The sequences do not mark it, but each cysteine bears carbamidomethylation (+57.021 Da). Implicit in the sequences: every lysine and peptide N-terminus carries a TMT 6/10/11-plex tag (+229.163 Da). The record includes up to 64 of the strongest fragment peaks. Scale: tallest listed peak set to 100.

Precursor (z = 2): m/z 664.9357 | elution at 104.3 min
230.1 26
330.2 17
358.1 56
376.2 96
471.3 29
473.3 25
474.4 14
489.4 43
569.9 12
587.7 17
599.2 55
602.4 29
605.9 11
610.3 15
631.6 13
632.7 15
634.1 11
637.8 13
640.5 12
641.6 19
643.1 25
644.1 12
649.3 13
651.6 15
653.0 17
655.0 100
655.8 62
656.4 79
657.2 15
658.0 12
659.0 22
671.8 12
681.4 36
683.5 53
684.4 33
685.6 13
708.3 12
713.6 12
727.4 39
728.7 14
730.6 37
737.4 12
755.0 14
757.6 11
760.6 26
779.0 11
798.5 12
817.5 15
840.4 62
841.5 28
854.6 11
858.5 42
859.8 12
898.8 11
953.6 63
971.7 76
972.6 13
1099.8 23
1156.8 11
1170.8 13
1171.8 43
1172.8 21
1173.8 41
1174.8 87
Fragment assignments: 376.2 = y(1); 489.4 = y(2); 602.4 = y(3); 730.6 = y(4); 858.5 = y(5); 971.7 = y(6); 358.1 = b(1); 471.3 = b(2); 599.2 = b(3); 727.4 = b(4); 840.4 = b(5); 953.6 = b(6); 330.2 = a(1); 841.5 = b(5) iso1; 972.6 = y(6) iso1
First choice: QLQQLLK (confidence 80%); else QLQQILK (confidence 15%)
I/L variants: identical fragment masses.
Neutral mass: 1327.857 Da

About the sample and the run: The sample was sourced from Homo sapiens. Protease: trypsin. Instrument: Orbitrap Fusion (fragmentation by CID). Fragment m/z values are accurate only to about 0.5.